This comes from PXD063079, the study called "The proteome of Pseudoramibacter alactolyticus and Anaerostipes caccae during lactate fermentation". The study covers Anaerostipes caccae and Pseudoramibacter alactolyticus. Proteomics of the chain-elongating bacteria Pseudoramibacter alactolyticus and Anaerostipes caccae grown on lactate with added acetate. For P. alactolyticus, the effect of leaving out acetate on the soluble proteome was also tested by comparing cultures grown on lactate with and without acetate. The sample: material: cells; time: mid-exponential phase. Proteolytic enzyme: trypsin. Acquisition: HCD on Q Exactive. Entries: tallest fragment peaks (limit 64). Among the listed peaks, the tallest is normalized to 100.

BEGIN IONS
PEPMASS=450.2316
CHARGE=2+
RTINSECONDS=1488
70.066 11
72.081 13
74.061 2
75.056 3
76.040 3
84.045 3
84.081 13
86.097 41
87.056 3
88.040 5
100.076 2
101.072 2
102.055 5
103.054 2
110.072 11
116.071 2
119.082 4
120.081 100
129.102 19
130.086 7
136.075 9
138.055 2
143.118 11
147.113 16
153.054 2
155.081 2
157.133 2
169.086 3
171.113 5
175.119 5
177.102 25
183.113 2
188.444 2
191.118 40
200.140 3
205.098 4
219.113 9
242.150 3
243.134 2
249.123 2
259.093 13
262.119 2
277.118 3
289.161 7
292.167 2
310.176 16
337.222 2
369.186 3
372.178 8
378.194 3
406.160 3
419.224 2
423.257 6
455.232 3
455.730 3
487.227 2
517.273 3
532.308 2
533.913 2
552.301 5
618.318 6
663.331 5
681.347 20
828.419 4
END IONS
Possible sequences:
#1 AFEELYK, very high
Mods: none; Intensity explained: 67%; Cleavages seen: 6 of 6; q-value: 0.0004; Taxon: Anaerostipes caccae; Precursor neutral mass: 898.449 Da
Assigned peaks: 120.08 = immonium F | 86.10 = immonium L/I | 191.12 = a2 | 681.35 = y5 | 129.10 = y1-H2O | 310.18 = y2 | 147.11 = y1 | 84.08 = immonium K-NH3 | 259.09 = int EE | 136.08 = immonium Y | 219.11 = b2 | 372.18 = int EEL | 130.09 = y1-NH3 | 423.26 = y3 | 552.30 = y4 | 102.06 = immonium E | 663.33 = y5-H2O | 828.42 = y6 | 84.05 = immonium E-H2O | 277.12 = int FE | 406.16 = int FEE | 249.12 = int FE-CO | 292.17 = y2-H2O | 243.13 = int EL
Further peaks fit a co-eluting peptide: GFGIAM(ox)HTLDGGR (3+), giving 175.12 = y1 | 205.10 = b2 | 262.12 = b3 | 289.16 = y3 | 517.27 = y5 | 618.32 = y6